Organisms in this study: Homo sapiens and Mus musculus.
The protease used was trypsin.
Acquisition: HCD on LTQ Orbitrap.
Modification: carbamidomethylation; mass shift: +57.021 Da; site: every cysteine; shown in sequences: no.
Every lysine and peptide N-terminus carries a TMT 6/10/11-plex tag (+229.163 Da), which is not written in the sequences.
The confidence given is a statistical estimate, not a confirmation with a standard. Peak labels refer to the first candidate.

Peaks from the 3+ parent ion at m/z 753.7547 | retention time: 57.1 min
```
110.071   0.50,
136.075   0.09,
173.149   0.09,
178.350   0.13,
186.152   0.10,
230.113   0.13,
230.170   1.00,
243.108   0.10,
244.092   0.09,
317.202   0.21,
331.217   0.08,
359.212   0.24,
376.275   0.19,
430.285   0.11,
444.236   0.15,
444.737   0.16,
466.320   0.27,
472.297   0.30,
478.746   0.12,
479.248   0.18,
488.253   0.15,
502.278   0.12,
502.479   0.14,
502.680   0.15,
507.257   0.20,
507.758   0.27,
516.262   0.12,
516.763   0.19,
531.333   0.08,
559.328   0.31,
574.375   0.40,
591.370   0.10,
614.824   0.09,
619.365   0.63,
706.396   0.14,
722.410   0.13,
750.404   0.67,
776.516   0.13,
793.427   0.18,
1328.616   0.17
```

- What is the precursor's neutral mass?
  2258.242 Da, obtained as 3 × (m/z − 1.00728).

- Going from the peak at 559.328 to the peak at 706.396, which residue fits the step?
  Spacing 147.068 -> phenylalanine (F), residue mass 147.068.

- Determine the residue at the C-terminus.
  Residue: lysine (K).

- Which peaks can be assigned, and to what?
  y1 +K 376.28, y3 +PT 574.38, y4 2+ +K 466.32, b1 +S 317.20, b2 +L 430.29, b3 +E 559.33, b4 +F 706.40, b5 +S 793.43, b9 1328.62, a3 531.33, imm Y 136.08, whole tag 230.17

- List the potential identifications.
  SLEFSYQEDKPTK (almost certain, 99%)

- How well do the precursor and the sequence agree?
  By calculation the m/z is 753.7540, which means an error of +0.9 ppm.